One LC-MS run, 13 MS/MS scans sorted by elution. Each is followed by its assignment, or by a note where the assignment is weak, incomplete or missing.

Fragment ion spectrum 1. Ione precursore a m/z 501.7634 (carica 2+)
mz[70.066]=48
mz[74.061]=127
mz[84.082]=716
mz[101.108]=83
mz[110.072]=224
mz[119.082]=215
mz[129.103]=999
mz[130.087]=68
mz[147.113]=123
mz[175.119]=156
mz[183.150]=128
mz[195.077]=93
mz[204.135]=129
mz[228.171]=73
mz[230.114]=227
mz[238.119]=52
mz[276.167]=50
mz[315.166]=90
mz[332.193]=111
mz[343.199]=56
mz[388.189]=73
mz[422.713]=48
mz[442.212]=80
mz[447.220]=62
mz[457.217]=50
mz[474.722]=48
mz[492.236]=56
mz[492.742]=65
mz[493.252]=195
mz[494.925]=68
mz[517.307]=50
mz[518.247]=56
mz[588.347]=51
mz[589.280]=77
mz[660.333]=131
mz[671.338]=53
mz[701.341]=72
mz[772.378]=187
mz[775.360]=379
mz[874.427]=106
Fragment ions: 84.082 = immonium K-NH3, 101.108 = a1, 129.103 = y1-H2O, 130.087 = y1-NH3, 147.113 = y1, 204.135 = y2, 228.171 = b2, 315.166 = y3-NH3, 332.193 = y3, 343.199 = b3, 447.220 = y4, 493.252 = precursor-NH3++, 660.333 = y7, 671.338 = b7, 775.360 = y8, 874.427 = y9
Possible peptides:
- KVDAAAN[Deamidated]QGK	firm
Share of listed intensity explained: 59%
Observed mass: 1001.512 Da
Stretches of unproven order: none

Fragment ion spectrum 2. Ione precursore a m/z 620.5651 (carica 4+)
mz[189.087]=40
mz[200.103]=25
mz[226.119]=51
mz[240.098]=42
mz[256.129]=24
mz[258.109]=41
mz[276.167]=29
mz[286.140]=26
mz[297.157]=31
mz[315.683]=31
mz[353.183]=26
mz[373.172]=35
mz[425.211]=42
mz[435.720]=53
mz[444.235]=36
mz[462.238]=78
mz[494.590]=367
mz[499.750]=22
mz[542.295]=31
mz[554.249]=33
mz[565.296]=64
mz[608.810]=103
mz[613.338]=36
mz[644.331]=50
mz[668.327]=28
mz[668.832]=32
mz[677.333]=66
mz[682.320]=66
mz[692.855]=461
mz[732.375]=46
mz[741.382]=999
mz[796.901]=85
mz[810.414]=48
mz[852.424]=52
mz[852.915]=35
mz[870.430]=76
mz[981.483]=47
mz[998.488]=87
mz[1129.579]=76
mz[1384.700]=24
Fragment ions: 189.087 = b2, 200.103 = int QA, 226.119 = int PQ, 240.098 = int QE-H2O, 256.129 = int PAS, 258.109 = int QE, 297.157 = int PQA, 353.183 = int PPAS, 435.720 = b8++, 462.238 = y14+++, 494.590 = y15+++, 499.750 = b9++, 542.295 = b5, 565.296 = y11++, 608.810 = y12++, 613.338 = b6, 644.331 = y13++, 682.320 = int PQAQEQ, 692.855 = y14++, 732.375 = y15-H2O++, 741.382 = b7, 796.901 = y16-NH3++, 852.424 = b8-H2O, 870.430 = b8, 998.488 = b9, 1129.579 = y11, 1384.700 = y14
Possible peptides:
- STKPQAQEQPPASPEALRGC[Carbamidomethyl]GAAK	good
Share of listed intensity explained: 86%
Observed mass: 2478.231 Da
Stretches of unproven order: S1-T2, K3-Q5, P14-K24

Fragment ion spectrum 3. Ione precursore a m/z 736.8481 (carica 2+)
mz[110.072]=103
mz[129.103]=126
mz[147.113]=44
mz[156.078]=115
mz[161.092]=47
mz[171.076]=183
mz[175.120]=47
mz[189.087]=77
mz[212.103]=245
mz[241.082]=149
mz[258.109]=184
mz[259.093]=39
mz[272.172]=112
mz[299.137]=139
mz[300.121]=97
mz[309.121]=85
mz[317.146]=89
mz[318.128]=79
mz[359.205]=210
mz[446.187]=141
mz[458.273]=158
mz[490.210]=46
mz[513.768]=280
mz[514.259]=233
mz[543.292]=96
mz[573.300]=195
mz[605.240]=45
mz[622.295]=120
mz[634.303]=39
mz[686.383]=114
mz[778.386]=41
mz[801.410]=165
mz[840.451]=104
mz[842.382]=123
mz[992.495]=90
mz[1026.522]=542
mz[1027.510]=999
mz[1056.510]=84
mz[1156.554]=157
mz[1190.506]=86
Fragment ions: 161.092 = a2, 171.076 = b2-H2O, 175.120 = y1, 189.087 = b2, 258.109 = int QE, 272.172 = y2, 299.137 = b3-H2O, 300.121 = b3-NH3, 317.146 = b3, 359.205 = y3, 446.187 = b4, 458.273 = y4, 514.259 = y9++, 573.300 = y5, 634.303 = y11-NH3++, 686.383 = y6, 801.410 = y7, 1027.510 = y9, 1156.554 = y10
Possible peptides:
- STQEPQ[Deamidated]DIDVSPR	good
Share of listed intensity explained: 56%
Observed mass: 1471.682 Da
Stretches of unproven order: S1-T2, P5-Q6

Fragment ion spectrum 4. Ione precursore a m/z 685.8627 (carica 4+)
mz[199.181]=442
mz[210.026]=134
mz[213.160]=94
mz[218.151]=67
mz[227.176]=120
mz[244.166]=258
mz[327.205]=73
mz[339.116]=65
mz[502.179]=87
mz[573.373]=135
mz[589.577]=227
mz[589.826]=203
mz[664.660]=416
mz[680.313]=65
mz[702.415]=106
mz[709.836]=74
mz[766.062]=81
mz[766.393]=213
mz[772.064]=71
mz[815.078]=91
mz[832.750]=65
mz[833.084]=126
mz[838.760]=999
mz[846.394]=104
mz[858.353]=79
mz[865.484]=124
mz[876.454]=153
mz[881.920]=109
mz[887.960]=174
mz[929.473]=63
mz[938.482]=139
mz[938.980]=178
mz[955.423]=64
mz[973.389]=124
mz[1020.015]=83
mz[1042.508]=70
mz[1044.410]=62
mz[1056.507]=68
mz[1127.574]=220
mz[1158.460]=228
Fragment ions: 199.181 = a2, 227.176 = b2, 573.373 = y5, 702.415 = y6, 772.064 = y21+++, 815.078 = y22+++, 838.760 = y23+++, 865.484 = y7, 876.454 = y24+++, 887.960 = b17++, 929.473 = b18-H2O++, 938.482 = b18++, 938.980 = b18++ iso1, 1020.015 = b19++
Possible peptides:
- LIAEGTAPRRPQ[Deamidated]PEEGATYEGIQKK	fair
Observed mass: 2739.422 Da

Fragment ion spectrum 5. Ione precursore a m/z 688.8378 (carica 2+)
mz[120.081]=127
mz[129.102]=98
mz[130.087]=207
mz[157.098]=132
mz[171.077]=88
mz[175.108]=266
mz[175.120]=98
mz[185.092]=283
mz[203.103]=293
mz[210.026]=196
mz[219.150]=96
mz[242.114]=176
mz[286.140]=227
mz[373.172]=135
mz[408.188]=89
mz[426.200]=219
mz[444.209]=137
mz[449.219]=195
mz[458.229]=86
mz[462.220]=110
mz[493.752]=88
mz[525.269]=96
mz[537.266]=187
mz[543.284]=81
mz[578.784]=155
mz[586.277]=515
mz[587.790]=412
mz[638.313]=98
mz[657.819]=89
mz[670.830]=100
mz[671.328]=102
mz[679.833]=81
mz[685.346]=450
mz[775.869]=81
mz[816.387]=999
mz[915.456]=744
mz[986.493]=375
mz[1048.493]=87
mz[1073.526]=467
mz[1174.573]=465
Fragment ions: none made
Possible peptides: no confident match
Observed mass: 1375.661 Da

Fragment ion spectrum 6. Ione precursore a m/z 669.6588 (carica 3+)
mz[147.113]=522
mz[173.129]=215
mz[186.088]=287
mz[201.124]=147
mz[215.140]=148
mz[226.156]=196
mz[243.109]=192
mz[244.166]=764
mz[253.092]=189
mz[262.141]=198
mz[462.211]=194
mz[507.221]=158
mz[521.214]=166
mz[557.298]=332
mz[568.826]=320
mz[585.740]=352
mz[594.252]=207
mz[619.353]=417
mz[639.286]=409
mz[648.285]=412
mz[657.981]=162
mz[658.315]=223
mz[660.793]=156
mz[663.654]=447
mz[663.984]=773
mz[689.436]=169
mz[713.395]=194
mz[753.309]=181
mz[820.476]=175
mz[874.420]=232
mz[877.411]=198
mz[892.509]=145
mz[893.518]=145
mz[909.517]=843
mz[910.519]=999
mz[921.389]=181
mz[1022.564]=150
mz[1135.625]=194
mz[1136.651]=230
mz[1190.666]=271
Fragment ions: 147.113 = y1, 226.156 = y2-H2O, 244.166 = y2, 521.214 = b8-NH3++, 585.740 = b9-NH3++, 594.252 = b9++, 663.654 = precursor-H2O+++, 663.984 = precursor-NH3+++, 689.436 = y6, 820.476 = y7, 921.389 = b7
Possible peptides:
- QMNQ[Deamidated]RFDHEMFGLKPK	tentative
- QMN[Deamidated]QRFDHEMFGLKPK	speculative
- Q[Deamidated]MNQRFDHEMFGLKPK	speculative
The doubt is over which residue is modified.
Observed mass: 2005.955 Da

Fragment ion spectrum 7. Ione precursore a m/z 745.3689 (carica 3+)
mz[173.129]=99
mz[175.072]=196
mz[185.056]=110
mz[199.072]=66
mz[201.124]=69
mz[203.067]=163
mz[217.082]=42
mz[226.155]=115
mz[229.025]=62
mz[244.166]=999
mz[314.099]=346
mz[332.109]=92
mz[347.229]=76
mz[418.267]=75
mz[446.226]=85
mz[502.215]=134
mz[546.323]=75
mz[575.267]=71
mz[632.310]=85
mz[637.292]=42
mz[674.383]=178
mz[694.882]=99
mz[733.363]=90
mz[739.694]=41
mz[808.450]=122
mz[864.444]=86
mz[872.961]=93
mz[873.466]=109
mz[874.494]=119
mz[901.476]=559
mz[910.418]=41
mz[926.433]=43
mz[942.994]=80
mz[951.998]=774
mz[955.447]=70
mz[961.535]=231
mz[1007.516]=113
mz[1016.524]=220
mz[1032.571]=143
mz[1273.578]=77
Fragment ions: 175.072 = a2, 185.056 = b2-H2O, 199.072 = int SE-H2O, 201.124 = y4-NH3++, 203.067 = b2, 217.082 = int SE, 314.099 = b3-H2O, 332.109 = b3, 347.229 = y3, 418.267 = y4, 546.323 = y5, 637.292 = b12++, 674.383 = y6, 694.882 = y13++, 739.694 = precursor-NH3+++, 808.450 = y15++, 864.444 = y16-NH3++, 872.961 = y16++, 873.466 = y16++ iso1, 874.494 = y8, 901.476 = y17++, 942.994 = y18-H2O++, 951.998 = y18++, 961.535 = y9, 1007.516 = y19-H2O++, 1016.524 = y19++, 1032.571 = y10, 1273.578 = b12
Possible peptides:
- DSETGENIRQ[Deamidated]AASSLQQASLK	fair
- DSETGEN[Deamidated]IRQAASSLQQASLK	speculative
The doubt is over which residue is modified.
Observed mass: 2233.085 Da

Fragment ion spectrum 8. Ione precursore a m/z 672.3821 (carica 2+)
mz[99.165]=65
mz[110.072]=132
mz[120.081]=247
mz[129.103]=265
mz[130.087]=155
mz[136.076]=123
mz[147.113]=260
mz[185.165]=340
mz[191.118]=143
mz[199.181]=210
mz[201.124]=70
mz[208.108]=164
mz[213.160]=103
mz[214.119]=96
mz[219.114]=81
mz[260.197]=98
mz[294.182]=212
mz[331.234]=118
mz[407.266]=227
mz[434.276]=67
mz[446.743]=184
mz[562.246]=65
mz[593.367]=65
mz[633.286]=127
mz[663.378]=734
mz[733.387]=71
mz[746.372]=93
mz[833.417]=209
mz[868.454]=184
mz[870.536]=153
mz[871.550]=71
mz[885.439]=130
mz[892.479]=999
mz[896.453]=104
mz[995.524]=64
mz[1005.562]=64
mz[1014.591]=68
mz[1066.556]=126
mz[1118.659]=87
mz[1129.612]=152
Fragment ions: 129.103 = y1-H2O, 130.087 = y1-NH3, 136.076 = immonium Y, 147.113 = y1, 208.108 = b2-H2O, 260.197 = y2, 331.234 = y3, 434.276 = b4-H2O, 446.743 = y8++, 593.367 = y5, 633.286 = int PSDYVA, 663.378 = precursor-H2O++, 733.387 = b7-H2O, 892.479 = y8, 896.453 = b8-H2O, 995.524 = b9-H2O, 1005.562 = y9, 1066.556 = b10-H2O
Possible peptides:
- QPIIPSDYVAIK	firm
Share of listed intensity explained: 55%
Observed mass: 1342.750 Da
Stretches of unproven order: Q1-I3, P5-D7, Y8-V9

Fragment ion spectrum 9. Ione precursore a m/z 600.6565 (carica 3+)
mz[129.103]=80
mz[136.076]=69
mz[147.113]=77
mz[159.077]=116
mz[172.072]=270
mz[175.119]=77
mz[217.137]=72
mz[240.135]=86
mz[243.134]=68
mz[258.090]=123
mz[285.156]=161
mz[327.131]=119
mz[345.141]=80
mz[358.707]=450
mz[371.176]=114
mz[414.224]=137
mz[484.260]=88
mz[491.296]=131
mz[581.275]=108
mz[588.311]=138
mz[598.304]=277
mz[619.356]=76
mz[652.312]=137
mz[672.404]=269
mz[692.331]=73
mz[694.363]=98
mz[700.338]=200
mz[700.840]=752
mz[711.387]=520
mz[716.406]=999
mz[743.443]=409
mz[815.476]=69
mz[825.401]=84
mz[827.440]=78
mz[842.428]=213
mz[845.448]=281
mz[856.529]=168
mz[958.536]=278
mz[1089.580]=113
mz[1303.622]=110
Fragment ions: 129.103 = y1-H2O, 147.113 = y1, 243.134 = int IE, 258.090 = b2, 358.707 = y6++, 371.176 = b3, 414.224 = y7-H2O++, 484.260 = b4, 491.296 = y4, 581.275 = b5-NH3, 598.304 = b5, 619.356 = y5, 694.363 = b6-NH3, 711.387 = b6, 716.406 = y6, 825.401 = b7-NH3, 842.428 = b7, 845.448 = y7, 958.536 = y8, 1089.580 = y9
Possible peptides:
- PC[Carbamidomethyl]LLNIMIEPQSTRK	firm
Share of listed intensity explained: 56%
Observed mass: 1798.948 Da
Stretches of unproven order: P1-C2, S12-R14

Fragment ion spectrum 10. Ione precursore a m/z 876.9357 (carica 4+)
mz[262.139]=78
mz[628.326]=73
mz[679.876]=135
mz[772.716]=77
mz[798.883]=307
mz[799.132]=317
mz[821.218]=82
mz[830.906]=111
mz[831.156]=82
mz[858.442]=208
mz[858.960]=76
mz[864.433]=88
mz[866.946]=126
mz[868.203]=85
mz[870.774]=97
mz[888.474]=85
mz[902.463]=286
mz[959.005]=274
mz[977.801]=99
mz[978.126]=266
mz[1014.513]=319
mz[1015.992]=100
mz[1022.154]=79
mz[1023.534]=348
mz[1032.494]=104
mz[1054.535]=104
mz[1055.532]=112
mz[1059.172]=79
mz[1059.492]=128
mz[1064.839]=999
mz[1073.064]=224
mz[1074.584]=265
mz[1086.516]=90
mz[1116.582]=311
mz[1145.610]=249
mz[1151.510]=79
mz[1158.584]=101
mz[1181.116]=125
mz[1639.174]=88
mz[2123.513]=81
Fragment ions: 262.139 = y2, 679.876 = y12++, 798.883 = y29++++, 799.132 = y29++++ iso1, 830.906 = y30++++, 831.156 = y30++++ iso1, 858.442 = y16-NH3++, 866.946 = y16++, 870.774 = y24+++, 902.463 = y17++, 959.005 = y18++, 1014.513 = y9-H2O, 1023.534 = y19++, 1032.494 = y28+++, 1064.839 = y29+++, 1073.064 = y20++, 1116.582 = y21++
Possible peptides:
- ALKPPC[Carbamidomethyl]DLSM[Dioxidation]QSVEIAGTTDGIRRSAVLEDDK	speculative
Observed mass: 3503.714 Da

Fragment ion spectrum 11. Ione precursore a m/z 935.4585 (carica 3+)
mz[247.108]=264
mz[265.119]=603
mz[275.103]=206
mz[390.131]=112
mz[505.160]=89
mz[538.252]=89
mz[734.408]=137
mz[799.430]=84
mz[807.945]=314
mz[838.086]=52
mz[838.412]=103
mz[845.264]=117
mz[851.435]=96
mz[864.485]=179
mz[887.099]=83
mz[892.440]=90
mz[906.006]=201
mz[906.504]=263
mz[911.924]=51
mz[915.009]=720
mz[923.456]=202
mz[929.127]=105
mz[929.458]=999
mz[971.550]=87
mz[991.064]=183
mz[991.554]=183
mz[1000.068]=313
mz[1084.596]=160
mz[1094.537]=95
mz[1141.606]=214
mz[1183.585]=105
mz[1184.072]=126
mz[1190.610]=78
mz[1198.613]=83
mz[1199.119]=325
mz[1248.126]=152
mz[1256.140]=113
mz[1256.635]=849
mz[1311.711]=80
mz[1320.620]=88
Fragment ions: 265.119 = a2, 275.103 = b2-H2O, 390.131 = b3-H2O, 505.160 = b4-H2O, 538.252 = y4, 734.408 = y12++, 799.430 = y13-NH3++, 807.945 = y13++, 838.086 = y22+++, 845.264 = b8-H2O, 851.435 = y7, 864.485 = y14++, 892.440 = y23+++, 906.006 = y15-H2O++, 906.504 = y15-NH3++, 911.924 = b16-H2O++, 915.009 = y15++, 929.458 = precursor-H2O+++, 971.550 = y16++, 991.064 = y17-H2O++, 991.554 = y17-NH3++, 1000.068 = y17++, 1084.596 = y19-NH3++, 1141.606 = y20++, 1190.610 = y21-NH3++, 1199.119 = y21++, 1248.126 = y22-NH3++, 1256.635 = y22++, 1311.711 = y11, 1320.620 = b23-H2O++
Possible peptides:
- EYDDN[Ammonia-loss]GEGITIFRPLHLANKFEDK	tentative
Observed mass: 2803.354 Da

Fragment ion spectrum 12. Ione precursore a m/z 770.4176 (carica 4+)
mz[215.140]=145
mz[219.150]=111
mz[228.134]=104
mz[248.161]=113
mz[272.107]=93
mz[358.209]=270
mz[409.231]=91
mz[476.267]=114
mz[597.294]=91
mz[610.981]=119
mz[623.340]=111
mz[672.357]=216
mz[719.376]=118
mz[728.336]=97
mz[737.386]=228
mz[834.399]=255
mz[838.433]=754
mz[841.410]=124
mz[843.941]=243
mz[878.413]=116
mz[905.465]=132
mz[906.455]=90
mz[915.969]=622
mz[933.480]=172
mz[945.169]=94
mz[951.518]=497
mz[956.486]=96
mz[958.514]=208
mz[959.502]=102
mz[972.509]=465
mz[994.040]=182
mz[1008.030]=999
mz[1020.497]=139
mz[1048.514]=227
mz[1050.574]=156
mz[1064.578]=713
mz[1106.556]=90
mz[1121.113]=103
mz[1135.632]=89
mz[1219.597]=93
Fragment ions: 215.140 = int LT, 219.150 = a2, 248.161 = y2, 610.981 = b16+++, 623.340 = y5, 672.357 = b18+++, 719.376 = y6-H2O, 737.386 = y6, 838.433 = y7, 843.941 = b14++, 915.969 = b16++, 951.518 = y8, 972.509 = b17++, 1008.030 = b18++, 1121.113 = b20++, 1135.632 = y10
Possible peptides:
- FVHDNYVIRRTAVDSGIALLTNFQ[Deamidated]VTK	good
Share of listed intensity explained: 56%
Observed mass: 3077.641 Da
Stretches of unproven order: F1-D14, S15-G16, F23-V25, T26-K27

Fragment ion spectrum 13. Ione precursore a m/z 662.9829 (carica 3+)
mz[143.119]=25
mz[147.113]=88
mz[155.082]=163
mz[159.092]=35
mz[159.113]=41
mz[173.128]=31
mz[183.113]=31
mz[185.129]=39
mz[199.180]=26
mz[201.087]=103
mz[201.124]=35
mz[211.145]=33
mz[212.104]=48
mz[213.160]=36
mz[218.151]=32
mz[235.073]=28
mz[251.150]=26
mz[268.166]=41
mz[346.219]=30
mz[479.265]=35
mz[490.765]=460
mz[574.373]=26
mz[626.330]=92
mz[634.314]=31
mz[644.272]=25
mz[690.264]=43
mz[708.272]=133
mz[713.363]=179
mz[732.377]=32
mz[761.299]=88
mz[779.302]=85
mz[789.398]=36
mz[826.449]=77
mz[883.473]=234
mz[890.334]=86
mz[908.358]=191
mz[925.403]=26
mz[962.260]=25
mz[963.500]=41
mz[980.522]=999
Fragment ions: 147.113 = y1, 155.082 = int PG, 183.113 = y3++, 185.129 = int LA, 201.087 = int AE, 201.124 = y2-NH3, 218.151 = y2, 235.073 = b2, 268.166 = int PGL, 479.265 = y4, 490.765 = y9++, 626.330 = y5, 644.272 = b7-CH4SO, 690.264 = b7-H2O, 708.272 = b7, 713.363 = y6, 761.299 = b8-H2O, 779.302 = b8, 826.449 = y7, 883.473 = y8, 890.334 = b9-H2O, 908.358 = b9, 963.500 = y9-NH3, 980.522 = y9
Possible peptides:
- SM[Oxidation]MN[Deamidated]GGLAEVPGLSFNFAK	fair
- SMM[Oxidation]N[Deamidated]GGLAEVPGLSFNFAK	speculative
The doubt is over which residue is modified.
Observed mass: 1985.927 Da

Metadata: Source species: Mus musculus. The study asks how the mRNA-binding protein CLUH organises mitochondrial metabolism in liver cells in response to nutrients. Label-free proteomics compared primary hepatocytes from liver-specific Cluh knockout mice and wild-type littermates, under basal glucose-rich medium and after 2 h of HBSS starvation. Conditions of this sample: material: primary hepatocytes; genotype: liver-specific Cluh knockout. Peptides were generated by digestion with trypsin. Acquisition: HCD on Q Exactive.